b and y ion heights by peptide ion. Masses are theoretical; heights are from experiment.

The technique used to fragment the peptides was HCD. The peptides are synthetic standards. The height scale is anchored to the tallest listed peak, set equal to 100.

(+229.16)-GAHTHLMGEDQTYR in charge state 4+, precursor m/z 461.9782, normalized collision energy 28
175.119  31% = y1, 220.119  6% = y3 2+, 248.147  5% = b3 2+, 282.831  5% = b6 3+, 338.182  57% = y2
345.518  10% = b8 3+, 367.201  87% = b5 2+, 388.532  6% = b9 3+, 423.743  95% = b6 2+, 426.875  27% = b10 3+
439.230  100% = y3, 489.263  45% = b7 2+, 495.288  11% = b3, 517.774  58% = b8 2+, 567.289  21% = y4
582.295  58% = b9 2+, 596.335  12% = b4, 639.809  66% = b10 2+, 682.315  16% = y5, 703.838  8% = b11 2+
733.394  7% = b5

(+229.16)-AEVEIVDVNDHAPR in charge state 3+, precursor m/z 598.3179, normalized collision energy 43
175.119  13% = y1, 240.638  8% = y4 2+, 272.172  27% = y2, 298.151  2% = y5 2+, 301.207  11% = b1
343.209  20% = y3, 355.172  4% = y6 2+, 404.707  2% = y7 2+, 430.250  52% = b2, 480.268  59% = y4
529.318  42% = b3, 595.295  6% = y5, 658.361  100% = b4, 709.338  10% = y6, 771.445  19% = b5
808.406  8% = y7, 870.513  2% = b6, 923.433  10% = y8, 985.540  8% = b7, 1022.501  4% = y9

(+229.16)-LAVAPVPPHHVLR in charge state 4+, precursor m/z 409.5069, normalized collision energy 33
175.119  7% = y1, 262.669  7% = y4 2+, 285.836  2% = y7 3+, 288.203  2% = y2, 331.198  35% = y5 2+
343.254  12% = b1, 351.210  2% = y9 3+, 379.725  31% = y6 2+, 387.271  7% = y3, 414.291  59% = b2
428.251  100% = y7 2+, 477.785  2% = y8 2+, 513.360  63% = b3, 524.330  19% = y4, 584.397  27% = b4
661.389  8% = y5, 758.442  13% = y6, 855.495  12% = y7

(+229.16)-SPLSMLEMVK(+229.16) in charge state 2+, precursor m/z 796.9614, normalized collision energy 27
317.202  100% = b1, 376.276  54% = y1, 475.344  20% = y2, 527.339  15% = b3, 606.385  31% = y3
614.371  14% = b4, 638.864  29% = y9 2+, 735.427  25% = y4, 745.412  20% = b5, 848.511  24% = y5
858.496  17% = b6, 979.552  12% = y6, 987.538  27% = b7, 1066.584  19% = y7, 1118.579  18% = b8
1179.668  3% = y8, 1217.647  28% = b9, 1276.721  81% = y9

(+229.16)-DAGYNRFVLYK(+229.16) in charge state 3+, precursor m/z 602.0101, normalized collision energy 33
345.197  44% = b1, 376.276  71% = y1, 416.234  12% = b2, 453.735  62% = b6 2+, 473.256  31% = b3
527.269  10% = b7 2+, 539.339  77% = y2, 576.804  11% = b8 2+, 633.346  16% = b9 2+, 636.319  39% = b4
652.423  78% = y3, 694.898  14% = y9 2+, 714.877  12% = b10 2+, 730.417  100% = y10 2+, 750.362  10% = b5
751.492  33% = y4, 898.560  32% = y5

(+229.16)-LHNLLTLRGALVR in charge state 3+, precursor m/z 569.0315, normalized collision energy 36
175.119  100% = y1, 297.682  80% = b3 2+, 343.254  20% = b1, 354.224  50% = b4 2+, 480.313  20% = b2
515.330  30% = y5, 594.356  20% = b3, 613.391  10% = y11 2+, 659.911  20% = b10 2+, 681.920  40% = y12 2+
707.440  10% = b4, 716.453  50% = b11 2+, 765.988  30% = b12 2+

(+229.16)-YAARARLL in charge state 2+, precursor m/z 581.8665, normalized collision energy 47
132.102  24% = y1, 245.186  17% = y2, 346.208  31% = b4 2+, 393.234  86% = b1, 401.287  23% = y3
459.777  51% = b6 2+, 464.271  100% = b2, 472.324  29% = y4, 535.308  69% = b3, 770.500  12% = y7

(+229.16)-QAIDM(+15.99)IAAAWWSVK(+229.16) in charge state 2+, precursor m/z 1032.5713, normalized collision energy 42
358.229  100% = b1, 376.276  91% = y1, 429.266  86% = b2, 475.344  34% = y2, 542.350  34% = b3
562.376  47% = y3, 657.377  98% = b4, 748.456  26% = y4, 804.412  11% = b5, 917.496  5% = b6
934.535  13% = y5, 988.534  5% = b7, 1005.572  9% = y6, 1059.571  4% = b8, 1076.609  5% = y7
1130.608  3% = b9, 1147.646  4% = y8

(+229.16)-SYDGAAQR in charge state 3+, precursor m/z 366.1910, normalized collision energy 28
175.119  93% = y1, 187.611  4% = y3 2+, 223.130  3% = y4 2+, 303.178  29% = y2, 374.215  100% = y3
445.252  45% = y4, 480.266  73% = b2, 502.273  70% = y5, 595.292  12% = b3, 617.300  53% = y6
652.314  6% = b4, 723.351  2% = b5

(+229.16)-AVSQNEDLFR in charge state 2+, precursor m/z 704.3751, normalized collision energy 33
175.119  61% = y1, 301.207  48% = b1, 322.187  9% = y2, 400.276  52% = b2, 435.271  100% = y3
487.308  13% = b3, 550.298  23% = y4, 615.366  17% = b4, 729.409  13% = b5, 858.452  17% = b6
921.442  9% = y7, 973.479  99% = b7, 1008.474  37% = y8, 1086.563  21% = b8, 1107.543  31% = y9
1233.631  18% = b9

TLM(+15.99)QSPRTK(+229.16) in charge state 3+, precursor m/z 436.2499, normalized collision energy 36
215.139  18% = b2, 365.742  29% = y4 2+, 376.276  21% = y1, 409.258  38% = y5 2+, 473.288  100% = y6 2+
477.323  18% = y2, 546.805  100% = y7 2+, 603.347  12% = y8 2+, 817.509  3% = y5

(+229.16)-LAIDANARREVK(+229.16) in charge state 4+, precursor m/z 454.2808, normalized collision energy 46
343.254  65% = b1, 376.276  42% = y1, 380.748  4% = y4 2+, 391.574  22% = y8 3+, 414.291  100% = b2
475.344  14% = y2, 491.290  5% = y11 3+, 527.375  17% = b3, 586.857  6% = y8 2+, 604.387  10% = y3
642.402  38% = b4, 644.370  5% = y9 2+, 700.912  2% = y10 2+, 713.440  2% = b5, 736.431  4% = y11 2+